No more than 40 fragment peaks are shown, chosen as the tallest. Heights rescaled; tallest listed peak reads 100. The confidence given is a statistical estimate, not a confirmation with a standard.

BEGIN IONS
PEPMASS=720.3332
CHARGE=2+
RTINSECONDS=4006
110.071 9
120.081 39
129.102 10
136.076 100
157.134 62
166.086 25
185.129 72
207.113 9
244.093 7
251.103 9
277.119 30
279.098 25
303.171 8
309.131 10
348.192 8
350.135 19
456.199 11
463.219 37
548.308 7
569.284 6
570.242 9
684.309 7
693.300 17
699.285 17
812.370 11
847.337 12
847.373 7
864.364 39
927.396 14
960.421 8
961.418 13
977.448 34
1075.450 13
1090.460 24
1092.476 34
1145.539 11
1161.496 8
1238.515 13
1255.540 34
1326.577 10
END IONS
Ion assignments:
110.071,imm. H
120.081,imm. F
136.076,imm. Y
157.134,a2
166.086,y1
185.129,b2
244.093,int NE
251.103,int YD-CO
277.119,y2-H2O
279.098,int YD
309.131,int GNH
348.192,b3
350.135,int AYD
456.199,int GNHF
463.219,b4
693.300,y5
847.337,y7-NH3
864.364,y7
960.421,y8-NH3
977.448,y8
1075.450,y9-NH3
1092.476,y9
1145.539,b10
1238.515,y10-NH3
1255.540,y10
1326.577,y11
Likeliest peptide: LAYDIGNHFNEF
Certainty: 99%
Modified residues: none; Elemental formula: C67H90N16O20; Theoretical neutral mass: 1438.6517 Da; Explained intensity: 82%; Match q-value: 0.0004; Protein match: Ethanolamine kinase 1 (ETNK1, Q9HBU6); Residues: 338-349; Protein's organism: Homo sapiens; Measured neutral mass: 1438.652 Da; Order taken from the database: G6-N7, H8-N10

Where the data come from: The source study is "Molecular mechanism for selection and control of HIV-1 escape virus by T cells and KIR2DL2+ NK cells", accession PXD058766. Species in the dataset: Homo sapiens and Human immunodeficiency virus 1. The sample: strain: CD4.221-C*12:02; material: B lymphoblastoid cells; treatment: HIV-1 NL4-3 PolV472A infection; genotype: virus Pol V472A mutant; time: 3 days post infection; extract: HLA class I peptides (W6/32 immunoprecipitation); fraction: even fraction pool. Was there a digestion step? No, the peptides were measured without protease treatment. Instrument: Q Exactive HF.